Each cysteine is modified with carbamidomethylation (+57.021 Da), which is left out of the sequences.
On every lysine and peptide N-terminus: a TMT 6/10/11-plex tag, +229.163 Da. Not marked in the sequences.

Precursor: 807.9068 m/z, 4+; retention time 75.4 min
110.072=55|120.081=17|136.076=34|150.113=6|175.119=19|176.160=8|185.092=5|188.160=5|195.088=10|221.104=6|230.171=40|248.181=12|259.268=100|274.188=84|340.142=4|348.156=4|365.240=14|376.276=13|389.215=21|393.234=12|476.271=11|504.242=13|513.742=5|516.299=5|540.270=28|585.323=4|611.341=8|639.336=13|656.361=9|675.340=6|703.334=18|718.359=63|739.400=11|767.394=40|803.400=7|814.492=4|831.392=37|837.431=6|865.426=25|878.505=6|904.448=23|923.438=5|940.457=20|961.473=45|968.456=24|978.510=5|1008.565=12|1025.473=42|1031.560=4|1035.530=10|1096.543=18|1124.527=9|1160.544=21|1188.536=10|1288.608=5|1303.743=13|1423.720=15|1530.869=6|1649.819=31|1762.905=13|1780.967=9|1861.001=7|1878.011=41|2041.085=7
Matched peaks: 110.072 -> immonium H, 136.076 -> immonium Y, 175.119 -> y1, 185.092 -> PS internal, 195.088 -> HG internal, 230.171 -> tag ion, 274.188 -> y2, 348.156 -> YPS internal, 365.240 -> a1, 389.215 -> y3, 393.234 -> b1, 476.271 -> b2-CH4SO, 504.242 -> y4, 540.270 -> b2, 639.336 -> b3-CH4SO, 675.340 -> a3, 703.334 -> b3, 767.394 -> b4-CH4SO, 803.400 -> precursor-H2O++++, 831.392 -> b4, 904.448 -> b5-CH4SO, 940.457 -> a5, 961.473 -> b6-CH4SO, 968.456 -> b5, 1025.473 -> b6, 1160.544 -> a7, 1188.536 -> b7, 1303.743 -> y9, 1530.869 -> y11, 1780.967 -> y13, 1861.001 -> y14-NH3, 1878.011 -> y14, 2041.085 -> y15
Putative peptide: YM[Oxidation]YQHGYYPSYNLSELLKN[Deamidated]DVR, 99%
PTMs: oxidation on M2 and deamidation on N19
Calculated mass: 3227.6003 Da
Matched intensity: 63%
Backbone bonds with an ion: 15 of 21
Taxon: Bacillus subtilis
Measured neutral mass: 3227.598 Da
Order not fixed by the main ion series: S10-Y11, N12-L13, S14-K18

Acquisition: The sample derives from Bacillus subtilis PY79. Conditions of this sample: strain: PY79; material: mature spores; extract: high pH reversed-phase peptide fraction; fraction: 4. Proteolysis: trypsin. Note that the instrument was Orbitrap Fusion.